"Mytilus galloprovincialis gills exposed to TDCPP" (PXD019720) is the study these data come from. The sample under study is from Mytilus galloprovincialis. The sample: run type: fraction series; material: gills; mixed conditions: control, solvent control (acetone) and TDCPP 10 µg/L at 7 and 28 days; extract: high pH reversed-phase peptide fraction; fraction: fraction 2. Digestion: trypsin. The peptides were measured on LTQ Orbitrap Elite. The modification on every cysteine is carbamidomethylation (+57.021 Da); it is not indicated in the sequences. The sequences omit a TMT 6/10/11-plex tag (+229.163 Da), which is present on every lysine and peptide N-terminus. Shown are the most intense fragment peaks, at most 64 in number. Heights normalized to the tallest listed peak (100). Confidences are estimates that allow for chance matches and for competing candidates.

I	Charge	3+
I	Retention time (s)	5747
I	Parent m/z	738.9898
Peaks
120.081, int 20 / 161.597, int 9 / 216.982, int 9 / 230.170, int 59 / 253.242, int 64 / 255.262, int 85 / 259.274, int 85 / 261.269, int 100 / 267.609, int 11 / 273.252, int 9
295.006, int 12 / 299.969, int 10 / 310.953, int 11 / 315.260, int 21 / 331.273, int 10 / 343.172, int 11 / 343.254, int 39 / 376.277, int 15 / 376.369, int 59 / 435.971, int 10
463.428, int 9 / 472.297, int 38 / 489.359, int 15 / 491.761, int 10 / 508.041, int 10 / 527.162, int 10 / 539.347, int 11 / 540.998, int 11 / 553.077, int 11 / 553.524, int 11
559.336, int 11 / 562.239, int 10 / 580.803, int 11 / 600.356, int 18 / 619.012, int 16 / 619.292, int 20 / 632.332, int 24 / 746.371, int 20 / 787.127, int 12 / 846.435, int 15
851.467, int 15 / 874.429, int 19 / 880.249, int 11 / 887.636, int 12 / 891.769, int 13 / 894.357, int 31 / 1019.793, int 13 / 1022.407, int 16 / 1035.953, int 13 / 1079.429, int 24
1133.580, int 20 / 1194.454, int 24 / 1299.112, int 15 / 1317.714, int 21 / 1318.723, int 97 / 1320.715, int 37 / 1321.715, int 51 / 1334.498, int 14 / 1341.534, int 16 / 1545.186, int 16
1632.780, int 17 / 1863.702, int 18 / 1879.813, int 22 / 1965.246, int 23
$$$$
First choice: IECNQFDGQCDCVQGR
Conf.: 0.99
Other candidates: n/a
Modifications: only the fixed ones
Chemical formula: C85[13C]4H140N27[15N]O32S3
Calculated monoisotopic mass: 2213.9455 Da
Error: +0.9 ppm
Explained intensity: 26%
Source protein: Laminin, beta 1 (MGAL_10B068290, A0A8B6D042)
Location: 1077-1092
Species: Mytilus galloprovincialis
Measured neutral mass: 2213.948 Da
Stretches of unproven order: C10-D11, C12-R16
Marked peaks: 120.081 is F immonium, 230.170 is intact tag, 315.260 is a1, 343.172 is y3-NH3, 343.254 is b1, 472.297 is b2, 619.292 is y5, 632.332 is b3, 746.371 is b4, 846.435 is a5, 874.429 is b5, 894.357 is y7, 1022.407 is y8, 1079.429 is y9, 1194.454 is y10, 1341.534 is y11